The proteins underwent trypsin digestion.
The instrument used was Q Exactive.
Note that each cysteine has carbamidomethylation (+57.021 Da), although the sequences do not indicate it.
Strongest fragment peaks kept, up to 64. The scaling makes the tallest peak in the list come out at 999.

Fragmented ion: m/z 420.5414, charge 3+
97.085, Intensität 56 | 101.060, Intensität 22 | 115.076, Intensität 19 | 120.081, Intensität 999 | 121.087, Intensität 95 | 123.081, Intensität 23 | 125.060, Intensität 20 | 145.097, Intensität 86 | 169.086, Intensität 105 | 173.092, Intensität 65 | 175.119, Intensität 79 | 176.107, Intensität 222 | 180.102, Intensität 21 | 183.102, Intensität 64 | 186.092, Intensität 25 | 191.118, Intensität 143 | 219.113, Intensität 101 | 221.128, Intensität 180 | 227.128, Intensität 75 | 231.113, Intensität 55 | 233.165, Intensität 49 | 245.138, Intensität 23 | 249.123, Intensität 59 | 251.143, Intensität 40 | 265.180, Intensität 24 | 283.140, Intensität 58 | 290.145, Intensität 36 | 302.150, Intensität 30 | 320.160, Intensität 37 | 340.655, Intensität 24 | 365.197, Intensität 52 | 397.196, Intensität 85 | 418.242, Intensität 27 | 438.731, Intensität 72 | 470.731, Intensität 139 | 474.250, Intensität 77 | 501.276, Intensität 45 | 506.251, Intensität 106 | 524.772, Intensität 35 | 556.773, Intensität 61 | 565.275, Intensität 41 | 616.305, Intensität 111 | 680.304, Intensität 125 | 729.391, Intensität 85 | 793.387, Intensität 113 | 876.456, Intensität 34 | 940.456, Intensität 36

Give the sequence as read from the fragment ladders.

Precursor m/z 420.5414, charge 3+, neutral mass 1258.602 Da.

y series, read from the C-terminus, starting from water plus a proton (19.018):
y1 175.119: +156.101 = R
y2 290.145: +115.026 = D
y3 418.242: +128.097 = K
y4 565.275: +147.033 = M(+15.99)
y5 680.304: +115.029 = D
y6 793.387: +113.083 = L/I
y7 940.456: +147.069 = F
Subtract the last y ion from the whole peptide (MH+): 319.15 = possibly R + Y

Starting from a proton (1.007), the b series reads from the N-terminus:
b2 249.123: +248.116 = possibly F + T
b3 320.160: +71.037 = A

Partial sequence: <gap 248.116>AFLDM(+15.99)KDR. Read L as L or I.

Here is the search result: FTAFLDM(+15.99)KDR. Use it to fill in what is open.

248.116 = FT (calculated 248.116)
Whole peptide: calculated 1258.602 Da, measured 1258.602.

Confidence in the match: 0.99
Fragment annotation:
120.081	imm F
145.097	internal TA-CO
173.092	internal TA
175.119	y1
191.118	internal AF-CO
219.113	internal AF
221.128	a2
231.113	b2-H2O
249.123	b2
251.143	y4-CH4SO(2+)
283.140	y4(2+)
290.145	y2
302.150	b3-H2O
320.160	b3
340.655	y5(2+)
365.197	y6-CH4SO(2+)
397.196	y6(2+)
418.242	y3
438.731	y7-CH4SO(2+)
470.731	y7(2+)
474.250	y8-CH4SO(2+)
501.276	y4-CH4SO
506.251	y8(2+)
524.772	y9-CH4SO(2+)
556.773	y9(2+)
565.275	y4
616.305	y5-CH4SO
680.304	y5
729.391	y6-CH4SO
793.387	y6
876.456	y7-CH4SO
940.456	y7